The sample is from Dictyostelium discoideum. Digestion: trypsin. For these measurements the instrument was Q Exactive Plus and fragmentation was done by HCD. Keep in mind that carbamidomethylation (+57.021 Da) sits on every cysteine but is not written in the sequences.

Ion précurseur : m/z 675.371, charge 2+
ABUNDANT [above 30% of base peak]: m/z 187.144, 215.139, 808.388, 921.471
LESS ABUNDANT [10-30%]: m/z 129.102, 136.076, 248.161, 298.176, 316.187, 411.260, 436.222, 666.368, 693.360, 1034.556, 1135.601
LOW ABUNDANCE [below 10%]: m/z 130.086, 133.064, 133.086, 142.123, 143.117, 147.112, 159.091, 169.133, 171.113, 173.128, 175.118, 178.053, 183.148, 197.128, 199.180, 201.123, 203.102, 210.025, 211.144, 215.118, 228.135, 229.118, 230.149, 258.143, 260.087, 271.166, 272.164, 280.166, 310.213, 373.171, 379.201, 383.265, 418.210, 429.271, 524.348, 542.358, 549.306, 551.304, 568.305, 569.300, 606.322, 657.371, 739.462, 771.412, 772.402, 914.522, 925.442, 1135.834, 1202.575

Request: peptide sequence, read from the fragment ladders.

From precursor m/z 675.371 and charge 2+, the neutral mass comes to 1348.727 Da.

Take water plus a proton (19.018) as the start and read the y series from the C-terminus:
y1 147.112: +128.094 = K
y2 248.161: +101.049 = T
y3 379.201: +131.040 = M
y4 436.222: +57.021 = G
y5 549.306: +113.084 = L/I
y6 606.322: +57.016 = G
y7 693.360: +87.038 = S
y8 808.388: +115.028 = D
y9 921.471: +113.083 = L/I
y10 1034.556: +113.085 = L/I
y11 1135.601: +101.045 = T
From the last y ion to the whole peptide (MH+): 214.13 = a mass that would fit L/I + T

Reading from the N-terminal end, the b series starts at a proton (1.007):
b2 215.139: +214.132 = a mass that would fit L/I + T
b3 316.187: +101.048 = T
b4 429.271: +113.084 = L/I
b5 542.358: +113.087 = L/I
b? 914.522: +372.164 = possibly W + W

Combined: <214.132>TLLDSGLGMTK. These steps give only the mass of each gap. Each L may be isoleucine.

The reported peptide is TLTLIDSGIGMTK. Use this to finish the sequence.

214.132 = TL (calculated 214.132)
Whole peptide: calculated 1348.727 Da, measured 1348.727.

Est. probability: 0.99
Fragment annotation: 187.144: a2, 215.139: b2, 808.388: y8, 921.471: y9, 1135.601: y11, 298.176: b3-H2O, 436.222: y4, 666.368: parent-H2O++, 316.187: b3, 411.260: b4-H2O, 248.161: y2, 693.360: y7, 1034.556: y10, 129.102: y1-H2O, 429.271: b4, 568.305: y11++, 147.112: y1, 542.358: b5, 606.322: y6, 143.117: internal GI-CO, 197.128: b2-H2O, 524.348: b5-H2O, 379.201: y3, 230.149: y2-H2O, 130.086: y1-NH3, 229.118: internal ID, 549.306: y5, 258.143: internal SGI, 171.113: internal GI, 914.522: b9, 418.210: y4-H2O, 260.087: internal DSG, 373.171: internal IDSG, 228.135: internal GIG, 201.123: internal ID-CO